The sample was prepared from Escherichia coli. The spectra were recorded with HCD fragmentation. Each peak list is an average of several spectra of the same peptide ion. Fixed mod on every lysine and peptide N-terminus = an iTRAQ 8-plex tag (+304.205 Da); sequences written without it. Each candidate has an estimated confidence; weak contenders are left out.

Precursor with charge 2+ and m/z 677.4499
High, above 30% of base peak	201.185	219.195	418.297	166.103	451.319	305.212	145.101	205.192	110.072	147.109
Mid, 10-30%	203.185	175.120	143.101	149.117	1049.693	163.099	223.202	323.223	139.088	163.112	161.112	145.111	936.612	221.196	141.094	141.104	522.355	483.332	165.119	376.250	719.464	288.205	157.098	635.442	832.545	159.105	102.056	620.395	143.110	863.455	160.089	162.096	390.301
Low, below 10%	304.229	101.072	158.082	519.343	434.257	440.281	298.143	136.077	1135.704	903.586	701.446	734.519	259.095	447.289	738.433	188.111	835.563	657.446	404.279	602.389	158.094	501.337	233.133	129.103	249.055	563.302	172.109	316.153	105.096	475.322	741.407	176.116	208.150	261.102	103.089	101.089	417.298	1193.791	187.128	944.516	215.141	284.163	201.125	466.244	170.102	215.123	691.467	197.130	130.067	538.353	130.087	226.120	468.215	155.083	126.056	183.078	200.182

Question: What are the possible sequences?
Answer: ITTVLAK 0.99

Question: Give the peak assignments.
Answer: 418.297 -> b1+, 451.319 -> y1+, 305.212 -> intact tag, 936.612 -> y6+, 522.355 -> y2+, 719.464 -> b4+, 635.442 -> y3+, 832.545 -> b5+, 620.395 -> b3+, 390.301 -> a1+, 519.343 -> b2+, 903.586 -> b6+, 701.446 -> b4-H2O+, 734.519 -> y4+, 835.563 -> y5+, 602.389 -> b3-H2O+, 501.337 -> b2-H2O+, 691.467 -> a4+

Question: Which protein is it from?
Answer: Elongation factor Tu 2 (tufB, P0CE48), residues 32 to 38 (shared; other genes: 1).

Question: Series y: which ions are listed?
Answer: y1, y2, y3, y4, y5 and y6.